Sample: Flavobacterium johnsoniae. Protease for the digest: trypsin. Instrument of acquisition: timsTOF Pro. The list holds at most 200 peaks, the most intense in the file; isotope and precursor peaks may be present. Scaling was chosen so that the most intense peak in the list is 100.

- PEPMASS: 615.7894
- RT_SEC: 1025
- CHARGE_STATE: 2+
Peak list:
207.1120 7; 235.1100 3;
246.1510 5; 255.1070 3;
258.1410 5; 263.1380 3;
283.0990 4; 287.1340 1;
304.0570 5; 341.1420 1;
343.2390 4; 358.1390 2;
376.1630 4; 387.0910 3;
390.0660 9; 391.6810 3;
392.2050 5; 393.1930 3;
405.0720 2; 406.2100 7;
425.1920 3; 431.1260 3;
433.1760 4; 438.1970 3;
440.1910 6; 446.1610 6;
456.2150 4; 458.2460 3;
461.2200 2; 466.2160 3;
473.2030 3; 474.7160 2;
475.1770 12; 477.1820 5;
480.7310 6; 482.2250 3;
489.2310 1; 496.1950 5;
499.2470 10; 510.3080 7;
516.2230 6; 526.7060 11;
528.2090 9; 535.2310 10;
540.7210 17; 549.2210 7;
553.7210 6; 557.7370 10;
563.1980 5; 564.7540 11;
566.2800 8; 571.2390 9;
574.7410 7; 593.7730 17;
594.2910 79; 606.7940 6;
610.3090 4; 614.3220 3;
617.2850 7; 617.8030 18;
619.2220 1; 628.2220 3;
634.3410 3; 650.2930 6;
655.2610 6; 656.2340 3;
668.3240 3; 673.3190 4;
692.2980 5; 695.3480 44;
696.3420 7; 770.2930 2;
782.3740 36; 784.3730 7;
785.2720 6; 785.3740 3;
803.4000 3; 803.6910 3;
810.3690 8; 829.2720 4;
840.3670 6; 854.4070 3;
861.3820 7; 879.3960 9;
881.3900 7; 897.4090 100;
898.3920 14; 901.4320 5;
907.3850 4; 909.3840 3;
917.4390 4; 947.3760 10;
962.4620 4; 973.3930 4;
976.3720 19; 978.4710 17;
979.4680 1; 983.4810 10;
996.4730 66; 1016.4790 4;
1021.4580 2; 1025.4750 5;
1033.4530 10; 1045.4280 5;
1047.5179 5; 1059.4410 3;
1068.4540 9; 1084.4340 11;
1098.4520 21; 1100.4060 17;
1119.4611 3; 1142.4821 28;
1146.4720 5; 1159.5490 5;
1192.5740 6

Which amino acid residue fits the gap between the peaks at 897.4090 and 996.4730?
The distance between the peaks is 99.0640, which fits the residue mass of valine (V), 99.0684.

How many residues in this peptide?
Length: 11 residues.

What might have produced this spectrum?
#1 AYVDSTGQYAR (high)

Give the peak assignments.
207.1120 -> a2, 235.1100 -> b2, 287.1340 -> int(TGQ), 594.2910 -> y5, 606.7940 -> precursor-H2O 2+, 695.3480 -> y6, 782.3740 -> y7, 879.3960 -> y8-H2O, 897.4090 -> y8, 978.4710 -> y9-H2O, 979.4680 -> y9-H2O M+1, 996.4730 -> y9, 1159.5490 -> y10

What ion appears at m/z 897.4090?
That peak, m/z 897.4090, is y8: the last 8 residues (DSTGQYAR), charge 1+.

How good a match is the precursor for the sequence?
From the calculated m/z, 615.7911, an error of -2.8 ppm follows.